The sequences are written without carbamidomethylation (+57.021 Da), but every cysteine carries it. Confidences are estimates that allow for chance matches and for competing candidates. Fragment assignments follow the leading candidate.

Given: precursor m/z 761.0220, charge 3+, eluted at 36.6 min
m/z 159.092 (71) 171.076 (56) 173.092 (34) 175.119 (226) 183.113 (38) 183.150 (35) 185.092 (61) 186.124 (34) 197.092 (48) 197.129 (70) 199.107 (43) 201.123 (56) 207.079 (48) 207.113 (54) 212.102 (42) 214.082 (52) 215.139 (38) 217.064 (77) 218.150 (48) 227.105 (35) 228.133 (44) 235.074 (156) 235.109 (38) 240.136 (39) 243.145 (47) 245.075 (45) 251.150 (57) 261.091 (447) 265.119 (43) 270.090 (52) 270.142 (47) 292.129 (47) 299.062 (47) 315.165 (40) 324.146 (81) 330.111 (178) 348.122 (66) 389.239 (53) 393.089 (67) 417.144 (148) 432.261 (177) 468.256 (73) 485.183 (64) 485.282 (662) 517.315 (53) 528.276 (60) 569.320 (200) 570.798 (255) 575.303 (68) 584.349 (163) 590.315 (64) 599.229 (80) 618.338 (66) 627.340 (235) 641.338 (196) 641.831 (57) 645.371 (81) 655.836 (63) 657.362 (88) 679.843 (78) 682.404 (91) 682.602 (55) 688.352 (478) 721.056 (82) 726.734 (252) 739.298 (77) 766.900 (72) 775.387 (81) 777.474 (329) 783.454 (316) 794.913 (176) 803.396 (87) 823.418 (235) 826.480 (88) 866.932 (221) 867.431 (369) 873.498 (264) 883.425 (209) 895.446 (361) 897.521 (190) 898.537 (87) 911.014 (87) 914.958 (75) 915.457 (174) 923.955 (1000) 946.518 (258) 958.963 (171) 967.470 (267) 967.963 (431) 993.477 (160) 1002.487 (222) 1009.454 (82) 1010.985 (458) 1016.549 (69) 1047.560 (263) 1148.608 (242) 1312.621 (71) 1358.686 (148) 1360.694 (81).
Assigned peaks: y1 +R = 175.12 | y6 = 777.47 | y6^2+ = 389.24 | y9^2+ +QED = 575.30 | y11^2+ +PE = 688.35 | y14^2+ +GGV = 794.91 | y15^2+ +G = 823.42 | y16^2+ +S = 866.93 | y17^2+ +G = 895.45 | y18^2+ +G = 923.96 | y19^2+ +S = 967.47 | y20^2+ +S = 1010.99 | b2 +[Acetyl]-AM[Oxidation] = 261.09 | b3 +S = 348.12 | y11-NH3^2+ = 679.84 | y18-H2O^2+ = 914.96 | y19-NH3^2+ = 958.96 | b2-CH4SO = 197.09 | b3-H2O = 330.11 | b4-H2O = 417.14 | internal-PEQED = 599.23 | y16^2+ M+1 = 867.43
Candidates, best first:
1. [Acetyl]-AM[Oxidation]SSGGSGGGVPEQEDSVLFRR, probability 99%
Mass error: +0.0 ppm
Share of listed intensity explained: 39%
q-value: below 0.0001
Protein's organism: Homo sapiens

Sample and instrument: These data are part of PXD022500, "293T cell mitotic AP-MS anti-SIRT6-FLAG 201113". The sample was sourced from Homo sapiens. Conditions of this sample: strain: HEK293T; material: cells; treatment: paclitaxel (mitotic arrest); time: mitosis; medium: DMEM with 10% fetal bovine serum; extract: anti-FLAG immunoprecipitation, in-gel digest. The digestion used trypsin. The measurements used Q Exactive HF as the mass spectrometer and HCD for fragmentation.